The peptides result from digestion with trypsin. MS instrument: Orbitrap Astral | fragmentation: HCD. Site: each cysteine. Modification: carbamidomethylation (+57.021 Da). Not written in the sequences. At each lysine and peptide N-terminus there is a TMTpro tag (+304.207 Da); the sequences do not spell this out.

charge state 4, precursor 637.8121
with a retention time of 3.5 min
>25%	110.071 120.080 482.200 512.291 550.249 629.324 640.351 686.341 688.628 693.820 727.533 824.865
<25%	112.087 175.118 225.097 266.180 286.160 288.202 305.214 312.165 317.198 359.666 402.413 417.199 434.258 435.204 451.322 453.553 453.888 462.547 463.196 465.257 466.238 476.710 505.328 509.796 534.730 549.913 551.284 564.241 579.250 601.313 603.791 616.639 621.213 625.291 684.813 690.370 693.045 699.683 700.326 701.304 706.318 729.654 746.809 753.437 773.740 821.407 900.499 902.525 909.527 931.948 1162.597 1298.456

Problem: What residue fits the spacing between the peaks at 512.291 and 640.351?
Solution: The interval measures 128.060 and matches glutamine (Q), residue mass 128.059.

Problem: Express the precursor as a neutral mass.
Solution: That works out to 2547.219 Da: (m/z − 1.00728) × 4.

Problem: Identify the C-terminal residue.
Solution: Arginine, R.

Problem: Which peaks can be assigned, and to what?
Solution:
110.071: imm. H
112.087: imm. R-NH3
120.080: imm. F
175.118: y1
225.097: internal SH
286.160: b2(2+)
288.202: y2
305.214: intact tag
312.165: y5-NH3(2+)
417.199: b7(3+)
434.258: b1
466.238: internal IQSH
512.291: y4
550.249: b10(3+)
564.241: internal YRDE
625.291: b7(2+)
640.351: y5
684.813: b8-H2O(2+)
686.341: b3
693.820: b8(2+)
753.437: y6
824.865: b10(2+)
900.499: y7
931.948: y14(2+)
1162.597: y9

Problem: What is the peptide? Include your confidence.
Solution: EHDYRDEHFDFIQSHIR (prob. 99%)

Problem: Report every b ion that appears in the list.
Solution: b1, b2, b3, b7, b8 and b10.

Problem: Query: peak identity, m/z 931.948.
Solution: That's y14(2+) at m/z 931.948, in other words the last 14 residues (YRDEHFDFIQSHIR), charge 2+.

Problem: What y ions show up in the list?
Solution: y1, y2, y4, y5, y6, y7, y9 and y14.